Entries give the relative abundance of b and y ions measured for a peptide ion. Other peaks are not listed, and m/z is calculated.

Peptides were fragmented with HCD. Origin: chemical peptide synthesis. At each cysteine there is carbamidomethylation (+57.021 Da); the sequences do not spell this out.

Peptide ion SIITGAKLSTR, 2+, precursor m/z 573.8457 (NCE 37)
175.119;9 = y(1)
201.123;51 = b(2)
276.167;1 = y(2)
302.692;3 = y(5)++
314.207;6 = b(3)
338.211;2 = y(6)++
363.199;9 = y(3)
366.722;11 = y(7)++
415.255;3 = b(4)
417.246;45 = y(8)++
473.788;25 = y(9)++
476.283;19 = y(4)
604.378;18 = y(5)
675.415;12 = y(6)
732.436;64 = y(7)
833.484;100 = y(8)
946.568;58 = y(9)

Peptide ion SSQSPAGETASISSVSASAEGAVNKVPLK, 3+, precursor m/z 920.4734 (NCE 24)
147.113;1 = y(1)
175.071;4 = b(2)
303.130;10 = b(3)
357.250;13 = y(3)
390.162;36 = b(4)
456.318;1 = y(4)
487.215;1 = b(5)
558.252;4 = b(6)
615.273;3 = b(7)
685.886;1 = y(14)++
744.316;4 = b(8)
822.452;5 = y(17)++
878.994;3 = y(18)++
916.401;1 = b(10)
922.510;9 = y(19)++
925.583;3 = y(9)
958.028;8 = y(20)++
1008.552;22 = y(21)++
1054.625;1 = y(10)
1073.073;9 = y(22)++
1101.584;21 = y(23)++
1137.103;10 = y(24)++
1185.629;100 = y(25)++
1212.695;1 = y(12)
1229.145;32 = y(26)++
1370.764;3 = y(14)
1643.896;1 = y(17)

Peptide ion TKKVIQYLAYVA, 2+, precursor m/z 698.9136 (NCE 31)
189.123;82 = y(2)
230.150;21 = b(2)
352.187;16 = y(3)
358.245;10 = b(3)
431.263;8 = b(7)++
457.313;17 = b(4)
487.805;22 = b(8)++
523.324;86 = b(9)++
570.397;30 = b(5)
604.856;66 = b(10)++
654.390;26 = b(11)++
698.456;17 = b(6)
861.519;32 = b(7)
974.603;37 = b(8)
1045.641;100 = b(9)
1208.704;81 = b(10)

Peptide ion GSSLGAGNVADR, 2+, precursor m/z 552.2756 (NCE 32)
145.061;3 = b(2)
175.119;13 = y(1)
232.093;6 = b(3)
290.146;3 = y(2)
345.177;1 = b(4)
361.183;10 = y(3)
380.191;1 = y(8)++
436.733;4 = y(9)++
460.251;5 = y(4)
574.294;6 = y(5)
631.316;38 = y(6)
702.353;24 = y(7)
759.374;100 = y(8)
872.458;7 = y(9)
959.490;3 = y(10)

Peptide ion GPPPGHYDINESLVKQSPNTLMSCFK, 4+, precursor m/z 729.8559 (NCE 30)
136.074;32 = imm. Y
147.113;22 = y(1)
155.081;89 = b(2)
252.134;15 = b(3)
294.181;19 = y(2)
454.212;16 = y(3)
541.244;51 = y(4)
543.267;7 = b(6)
549.260;13 = y(9)++
589.267;16 = b(11)++
632.783;6 = b(12)++
672.284;100 = y(5)
706.331;5 = b(7)
711.352;7 = b(20)+++
720.852;38 = y(12)++
770.387;18 = y(13)++
785.368;42 = y(6)
826.929;6 = y(14)++
870.445;23 = y(15)++
886.416;22 = y(7)
889.096;7 = y(23)+++
910.452;34 = b(17)++
921.447;58 = y(24)+++
934.442;16 = b(9)
1000.459;10 = y(8)
1097.512;34 = y(9)
1184.544;24 = y(10)
1312.602;17 = y(11)
1440.697;5 = y(12)

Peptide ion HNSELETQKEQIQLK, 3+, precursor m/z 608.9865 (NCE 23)
147.113;12 = y(1)
252.109;25 = b(2)
260.197;11 = y(2)
355.659;3 = b(6)++
388.255;5 = y(3)
443.771;10 = y(7)++
468.184;5 = b(4)
558.325;26 = y(9)++
581.268;12 = b(5)
598.781;10 = b(10)++
629.398;8 = y(5)
662.810;13 = b(11)++
679.388;10 = y(11)++
710.310;23 = b(6)
719.352;10 = b(12)++
758.441;29 = y(6)
783.381;15 = b(13)++
787.425;60 = y(13)++
811.358;4 = b(7)
839.923;11 = b(14)++
844.447;100 = y(14)++
886.536;13 = y(7)
939.417;16 = b(8)

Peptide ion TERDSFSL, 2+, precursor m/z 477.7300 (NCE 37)
132.102;100 = y(1)
219.134;73 = y(2)
231.098;8 = b(2)
387.199;15 = b(3)
502.226;22 = b(4)
589.258;76 = b(5)
724.362;11 = y(6)
736.326;67 = b(6)
823.358;37 = b(7)
853.405;4 = y(7)

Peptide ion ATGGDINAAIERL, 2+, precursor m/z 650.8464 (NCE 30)
132.102;7 = y(1)
173.092;30 = b(2)
287.135;5 = b(4)
288.203;12 = y(2)
402.162;19 = b(5)
417.246;25 = y(3)
515.246;7 = b(6)
530.330;27 = y(4)
564.804;2 = y(11)++
601.367;51 = y(5)
615.328;4 = y(12)++
629.289;3 = b(7)
672.404;46 = y(6)
700.326;3 = b(8)
786.447;100 = y(7)
899.531;30 = y(8)
1014.558;14 = y(9)
1071.579;16 = y(10)
1128.601;58 = y(11)
1229.648;2 = y(12)

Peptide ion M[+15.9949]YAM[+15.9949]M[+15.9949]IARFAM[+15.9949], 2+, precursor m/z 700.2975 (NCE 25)
166.053;59 = y(1)
237.090;32 = y(2)
311.106;69 = b(2)
382.143;65 = b(3)
384.159;25 = y(3)
508.722;33 = b(8)++
509.730;12 = y(8)++
529.179;19 = b(4)
540.260;81 = y(4)
545.248;27 = y(9)++
611.297;79 = y(5)
617.775;57 = b(10)++
626.780;17 = y(10)++
724.381;38 = y(6)
789.298;19 = b(6)
871.416;53 = y(7)
1016.436;31 = b(8)
1018.452;82 = y(8)
1089.489;100 = y(9)
1234.542;28 = b(10)

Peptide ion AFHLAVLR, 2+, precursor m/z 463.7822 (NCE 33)
175.119;19 = y(1)
219.113;2 = b(2)
288.203;4 = y(2)
354.729;85 = y(6)++
356.172;41 = b(3)
387.271;8 = y(3)
428.264;9 = y(7)++
458.309;82 = y(4)
469.256;5 = b(4)
540.293;3 = b(5)
571.393;100 = y(5)
639.361;2 = b(6)
708.452;38 = y(6)
855.520;1 = y(7)

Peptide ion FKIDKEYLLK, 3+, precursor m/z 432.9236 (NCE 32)
147.113;100 = y(1)
187.144;2 = y(3)++
260.197;68 = y(2)
276.171;32 = b(2)
333.197;5 = y(5)++
373.281;27 = y(3)
389.255;11 = b(3)
397.245;11 = y(6)++
454.758;20 = y(7)++
462.745;5 = b(7)++
511.300;34 = y(8)++
519.287;2 = b(8)++
536.344;41 = y(4)
575.348;30 = y(9)++
632.377;5 = b(5)
665.387;32 = y(5)
761.419;7 = b(6)
793.482;25 = y(6)
908.509;48 = y(7)
1021.593;7 = y(8)
1037.567;7 = b(8)

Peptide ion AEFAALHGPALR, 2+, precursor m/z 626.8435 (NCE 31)
175.119;20 = y(1)
201.087;30 = b(2)
288.203;3 = y(2)
325.690;22 = y(6)++
348.155;32 = b(3)
382.232;9 = y(7)++
417.751;17 = y(8)++
419.193;24 = b(4)
453.269;22 = y(9)++
456.293;15 = y(4)
490.230;28 = b(5)
513.314;86 = y(5)
526.804;57 = y(10)++
591.325;11 = y(11)++
603.314;12 = b(6)
650.373;100 = y(6)
740.373;14 = b(7)
763.457;42 = y(7)
797.394;7 = b(8)
834.494;38 = y(8)
905.532;24 = y(9)
965.484;1 = b(10)
1052.600;14 = y(10)
1078.568;3 = b(11)

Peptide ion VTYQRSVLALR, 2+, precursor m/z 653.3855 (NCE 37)
175.119;100 = y(1)
201.123;23 = b(2)
288.203;9 = y(2)
359.240;15 = y(3)
368.193;2 = b(6)++
407.767;5 = y(7)++
417.727;2 = b(7)++
471.796;6 = y(8)++
472.324;18 = y(4)
474.269;2 = b(8)++
553.327;11 = y(9)++
571.393;13 = y(5)
603.851;8 = y(10)++
648.346;12 = b(5)
658.425;59 = y(6)
735.378;10 = b(6)
834.447;19 = b(7)
947.531;22 = b(8)
1018.568;46 = b(9)
1105.648;2 = y(9)
1131.652;17 = b(10)